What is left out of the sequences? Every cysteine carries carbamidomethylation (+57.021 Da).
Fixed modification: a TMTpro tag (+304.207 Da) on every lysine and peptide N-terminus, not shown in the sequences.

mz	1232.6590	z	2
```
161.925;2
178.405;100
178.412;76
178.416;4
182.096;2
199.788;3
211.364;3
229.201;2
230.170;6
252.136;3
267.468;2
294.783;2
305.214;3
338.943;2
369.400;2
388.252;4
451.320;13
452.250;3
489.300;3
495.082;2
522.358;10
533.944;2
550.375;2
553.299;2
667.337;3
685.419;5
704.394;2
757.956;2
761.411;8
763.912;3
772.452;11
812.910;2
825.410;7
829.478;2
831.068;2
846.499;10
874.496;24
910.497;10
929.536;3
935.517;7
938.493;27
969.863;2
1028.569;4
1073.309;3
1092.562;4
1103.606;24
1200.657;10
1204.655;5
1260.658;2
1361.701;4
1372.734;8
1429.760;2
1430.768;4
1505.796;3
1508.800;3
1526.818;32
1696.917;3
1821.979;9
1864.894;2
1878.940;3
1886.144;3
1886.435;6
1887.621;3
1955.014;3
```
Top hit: M[Oxidation]TNTGLPGPATPAYSYAK [0.99]
Mods: oxidation on M1; Molecular formula: C98[13C]14H176N22[15N]4O33S; Bond coverage: 15 of 17; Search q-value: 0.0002; Source protein: CTTNBP2 N-terminal-like protein (CTTNBP2NL, Q9P2B4); Location: 330-347; Measured neutral mass: 2463.303 Da; Order not fixed by the main ion series: P9-A10, P12-A13
Fragment ions: 252.136 -> internal-PGP, 305.214 -> tag ion, 451.320 -> y1, 452.250 -> b1, 489.300 -> b2-64, 522.358 -> y2, 553.299 -> b2, 667.337 -> b3, 685.419 -> y3, 704.394 -> b4-64, 761.411 -> b5-64, 763.912 -> y12^2, 772.452 -> y4, 825.410 -> b5, 874.496 -> b6-64, 910.497 -> a6, 935.517 -> y5, 938.493 -> b6, 1028.569 -> b8-64, 1092.562 -> b8, 1103.606 -> y7, 1200.657 -> precursor-64^2, 1204.655 -> y8, 1260.658 -> b10, 1361.701 -> b11, 1372.734 -> y10, 1429.760 -> y11, 1430.768 -> y11 isotope, 1508.800 -> y12-18, 1526.818 -> y12, 1696.917 -> y14

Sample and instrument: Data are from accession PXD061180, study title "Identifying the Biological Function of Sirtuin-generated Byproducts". Sample origin: Homo sapiens. Conditions of this sample: strain: HCT116; material: cell lysate; extract: soluble fraction after 48-58 °C heat gradient; multiplexed treatments: water control, O-acetyl-ADP-ribose, ADP-ribose, nicotinamide, NAD, AMP (1 mM each). Proteolysis was carried out with trypsin. Fragment spectra were generated by HCD and measured on Orbitrap Fusion Lumos.